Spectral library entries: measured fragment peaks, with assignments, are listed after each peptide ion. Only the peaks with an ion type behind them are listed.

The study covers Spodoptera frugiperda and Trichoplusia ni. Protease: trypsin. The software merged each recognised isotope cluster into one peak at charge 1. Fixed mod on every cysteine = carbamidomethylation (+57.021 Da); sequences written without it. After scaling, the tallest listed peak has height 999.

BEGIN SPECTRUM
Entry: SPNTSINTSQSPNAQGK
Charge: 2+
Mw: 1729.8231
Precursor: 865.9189
1625.776   65 <y16-H2O>
1432.700   96 <y14>
1331.654   220 <y13>
1314.631   63 <y13-NH3>
1244.622   193 <y12>
1131.536   483 <y11>
1114.514   149 <y11-NH3>
1017.493   271 <y10>
916.446   334 <y9>
829.416   84 <y8>
812.388   91 <y8-NH3>
701.356   544 <y7>
684.332   73 <y7-NH3>
614.325   999 <y6>
597.301   174 <y6-NH3>
582.286   194 <b6-H2O>
517.272   80 <y5>
487.214   159 <b5>
469.202   361 <b5-H2O>
411.198   192 <internal PNAQ>
403.229   243 <y4>
400.182   369 <b4>
382.172   259 <b4-H2O>
372.188   94 <a4>
332.192   273 <y3>
315.164   242 <y3-NH3>
314.182   140 <y3-H2O>
313.149   313 <internal PNT>
299.134   199 <b3>
295.140   200 <internal PNT-H2O>
283.139   111 <internal PNA>
282.106   114 <b3-NH3>
281.124   164 <b3-H2O>
216.098   303 <internal NT>
212.103   431 <internal PN>
204.134   486 <y2>
198.087   84 <internal NT-H2O>
188.103   68 <internal NT-CO>
186.123   80 <y2-H2O>
185.092   452 <b2>
184.108   157 <internal PN-CO>
157.097   479 <a2>
147.113   110 <y1>
130.086   64 <y1-NH3>
129.102   199 <y1-H2O>
END SPECTRUM
How sure: confident

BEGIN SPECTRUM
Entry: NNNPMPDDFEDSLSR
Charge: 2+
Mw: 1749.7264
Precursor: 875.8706
1522.648   22 <y13>
1505.618   15 <y13-NH3>
1408.604   464 <y12>
1391.579   21 <y12-NH3>
1390.600   16 <y12-H2O>
1311.554   98 <y11>
1180.511   999 <y10>
1162.497   91 <y10-H2O>
1083.458   72 <y9>
968.431   193 <y8>
853.405   215 <y7>
719.249   26 <internal PDDFED>
706.337   47 <y6>
604.224   20 <internal PDDFE>
577.295   75 <y5>
554.203   48 <b5-NH3>
462.267   264 <y4>
440.189   73 <b4>
423.163   89 <b4-NH3>
375.236   16 <y3>
343.137   211 <b3>
328.114   49 <internal PDD>
326.110   203 <b3-NH3>
325.126   29 <b3-H2O>
262.151   39 <y2>
229.093   523 <b2>
213.087   23 <internal PD>
212.067   252 <b2-NH3>
211.082   52 <b2-H2O>
175.119   72 <y1>
158.092   13 <y1-NH3>
120.081   22 <Imm-F>
END SPECTRUM
How sure: confident

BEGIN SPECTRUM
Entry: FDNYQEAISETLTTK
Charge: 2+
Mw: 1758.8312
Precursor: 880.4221
1220.638   146 <y11>
1203.615   132 <y11-NH3>
1202.626   73 <y11-H2O>
1092.578   304 <y10>
963.538   296 <y9>
892.499   226 <y8>
779.414   486 <y7>
692.383   102 <y6>
651.239   78 <b5-NH3>
563.340   233 <y5>
540.207   130 <b4>
512.215   174 <a4>
462.293   159 <y4>
431.213   50 <internal ISET>
406.172   62 <internal NYQ>
393.140   85 <internal DNY>
377.146   490 <b3>
349.208   367 <y3>
329.146   168 <internal QEA>
318.129   105 <internal SET>
311.136   153 <internal QEA-H2O>
300.119   87 <internal SET-H2O>
292.130   129 <internal YQ>
278.115   99 <internal NY>
263.103   504 <b2>
258.109   215 <internal QE>
250.119   274 <internal NY-CO>
248.161   177 <y2>
240.098   64 <internal QE-H2O>
235.108   183 <a2>
230.077   144 <internal DN>
215.139   53 <internal TL>
201.087   52 <internal EA>
183.077   53 <internal EA-H2O>
147.113   147 <y1>
136.076   260 <Imm-Y>
130.087   57 <y1-NH3>
129.102   103 <y1-H2O>
120.081   999 <Imm-F>
END SPECTRUM
How sure: confident

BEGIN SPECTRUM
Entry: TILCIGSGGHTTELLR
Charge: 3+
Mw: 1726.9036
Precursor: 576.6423
1400.699   64 <y13>
1240.667   215 <y12>
1127.581   493 <y11>
1109.571   128 <y11-H2O>
1070.562   131 <y10>
983.529   119 <y9>
926.507   58 <y8>
869.487   102 <y7>
732.426   150 <y6>
631.381   78 <y5>
274.122   247 <internal LC>
246.127   271 <internal LC-CO>
215.139   280 <b2>
197.129   95 <b2-H2O>
187.144   999 <a2>
175.119   247 <y1>
171.113   49 <internal IG>
158.092   56 <y1-NH3>
143.118   94 <internal IG-CO>
133.043   52 <Imm-C(cam)>
110.072   314 <Imm-H>
END SPECTRUM
How sure: confident

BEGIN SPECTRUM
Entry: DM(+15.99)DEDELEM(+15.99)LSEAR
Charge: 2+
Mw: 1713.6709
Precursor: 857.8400
1452.619   130 <y12>
1388.614   673 <y12-CH4SO>
1273.591   223 <y11-CH4SO>
1208.546   279 <y10>
1144.553   726 <y10-CH4SO>
1093.518   268 <y9>
1029.515   474 <y9-CH4SO>
964.476   426 <y8>
900.483   713 <y8-CH4SO>
851.392   569 <y7>
787.397   784 <y7-CH4SO>
722.351   396 <y6>
658.354   430 <y6-CH4SO>
575.318   429 <y5>
507.141   174 <b4>
462.231   765 <y4>
378.097   522 <b3>
375.199   248 <y3>
314.099   284 <b3-CH4SO>
263.070   999 <b2>
246.156   789 <y2>
199.072   514 <b2-CH4SO>
175.119   991 <y1>
158.093   150 <y1-NH3>
END SPECTRUM
How sure: confident

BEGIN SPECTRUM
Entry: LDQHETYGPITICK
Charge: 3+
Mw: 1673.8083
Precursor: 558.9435
944.410   219 <b8>
926.394   72 <b8-H2O>
788.434   135 <y7>
731.413   351 <y6>
724.325   139 <b6>
706.316   111 <b6-H2O>
634.362   233 <y5>
623.278   118 <b5>
521.275   621 <y4>
510.193   70 <internal DQHE>
494.237   85 <b4>
466.243   77 <a4>
420.228   187 <y3>
381.151   70 <internal DQH>
312.192   110 <internal PIT>
307.143   999 <y2>
294.182   115 <internal PIT-H2O>
290.117   84 <y2-NH3>
289.133   110 <y2-H2O>
267.108   98 <internal HE>
249.098   110 <internal HE-H2O>
229.118   80 <b2>
215.139   166 <internal IT>
211.144   114 <internal PI>
201.123   102 <a2>
187.144   128 <internal IT-CO>
183.149   363 <internal PI-CO>
155.082   212 <internal GP>
147.113   235 <y1>
136.076   710 <Imm-Y>
133.043   164 <Imm-C(cam)>
130.086   140 <y1-NH3>
129.102   239 <y1-H2O>
127.087   181 <internal GP-CO>
110.072   350 <Imm-H>
END SPECTRUM
How sure: confident